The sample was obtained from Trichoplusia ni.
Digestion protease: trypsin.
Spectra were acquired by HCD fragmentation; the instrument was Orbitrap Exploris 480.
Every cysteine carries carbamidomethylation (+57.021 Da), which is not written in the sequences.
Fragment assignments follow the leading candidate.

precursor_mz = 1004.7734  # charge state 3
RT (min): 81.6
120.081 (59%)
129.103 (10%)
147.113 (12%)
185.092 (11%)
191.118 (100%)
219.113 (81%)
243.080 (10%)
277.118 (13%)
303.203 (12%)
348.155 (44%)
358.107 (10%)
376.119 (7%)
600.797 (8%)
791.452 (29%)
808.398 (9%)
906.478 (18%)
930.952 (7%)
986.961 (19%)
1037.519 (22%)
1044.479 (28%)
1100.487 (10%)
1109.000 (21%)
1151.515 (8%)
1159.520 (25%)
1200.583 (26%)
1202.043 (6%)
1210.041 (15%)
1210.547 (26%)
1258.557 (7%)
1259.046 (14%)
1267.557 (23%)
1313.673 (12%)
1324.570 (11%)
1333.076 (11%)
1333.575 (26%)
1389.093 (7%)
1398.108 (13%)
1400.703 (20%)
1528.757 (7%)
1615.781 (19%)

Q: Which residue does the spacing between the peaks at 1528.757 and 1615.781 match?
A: The distance between the peaks is 87.024, which fits the residue mass of serine (S), 87.032.

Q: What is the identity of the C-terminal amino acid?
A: K, lysine.

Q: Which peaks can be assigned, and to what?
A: 147.113 -> y1 +K, 303.203 -> y3 +GV, 791.452 -> y7, 906.478 -> y8 +D, 1037.519 -> y9 +M, 1200.583 -> y10 +Y, 600.797 -> y10++, 1313.673 -> y11 +L, 1400.703 -> y12 +S, 1528.757 -> y13 +Q, 1615.781 -> y14 +S, 808.398 -> y14++, 986.961 -> y17++ +NNE, 1044.479 -> y18++ +D, 1109.000 -> y19++ +E, 1159.520 -> y20++ +T, 1210.041 -> y21++ +T, 1267.557 -> y22++ +D, 1333.076 -> y23++ +M, 219.113 -> b2 +AF, 348.155 -> b3 +E, 129.103 -> y1-H2O, 1100.487 -> y19-NH3++, 1258.557 -> y22-H2O++, 1259.046 -> y22-NH3++, 1324.570 -> y23-NH3++, 1389.093 -> y24-NH3++, 191.118 -> a2, 277.118 -> FE internal, 358.107 -> EMD-H2O internal, 376.119 -> EMD internal, 120.081 -> imm(F), 1210.547 -> y21++ M+1, 1333.575 -> y23++ M+1

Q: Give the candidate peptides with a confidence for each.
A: AFEMDTTEDNNESQSLYMDNRAFGVK, secure, 99%